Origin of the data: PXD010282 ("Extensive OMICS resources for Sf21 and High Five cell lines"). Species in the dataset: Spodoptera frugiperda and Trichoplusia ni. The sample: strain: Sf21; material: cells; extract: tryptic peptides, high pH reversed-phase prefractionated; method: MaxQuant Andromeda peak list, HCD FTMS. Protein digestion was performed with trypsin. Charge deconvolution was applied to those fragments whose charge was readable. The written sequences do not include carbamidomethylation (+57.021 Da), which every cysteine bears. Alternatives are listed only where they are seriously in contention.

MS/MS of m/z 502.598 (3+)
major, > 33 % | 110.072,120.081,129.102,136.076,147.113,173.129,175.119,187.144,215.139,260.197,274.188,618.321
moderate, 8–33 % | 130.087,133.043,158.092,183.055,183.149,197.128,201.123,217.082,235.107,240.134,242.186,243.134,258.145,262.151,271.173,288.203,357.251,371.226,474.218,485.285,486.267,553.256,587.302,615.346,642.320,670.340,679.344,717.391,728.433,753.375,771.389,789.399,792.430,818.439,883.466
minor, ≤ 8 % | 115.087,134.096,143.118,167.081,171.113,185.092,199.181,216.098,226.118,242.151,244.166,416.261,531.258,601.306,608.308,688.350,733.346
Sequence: KESELTTVDSQIR
Confidence: 0.99
Alternative assignments: nothing close
Theoretical neutral mass: 1504.7733 Da
Share of listed intensity explained: 29%
Bond coverage: 9 of 12
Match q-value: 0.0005
Observed mass: 1504.772 Da
Order not shown by the fragments: K1-E2, S3-E4, D9-S10
Peaks accounted for:
m/z 158.092: y1-NH3
m/z 175.119: y1
m/z 240.134: b2-H2O
m/z 258.145: b2
m/z 271.173: y2-NH3
m/z 288.203: y2
m/z 416.261: y3
m/z 474.218: b4
m/z 485.285: y4-H2O
m/z 486.267: y4-NH3
m/z 587.302: b5
m/z 618.321: y5
m/z 670.340: b6-H2O
m/z 688.350: b6
m/z 717.391: y6
m/z 771.389: b7-H2O
m/z 789.399: b7
m/z 818.439: y7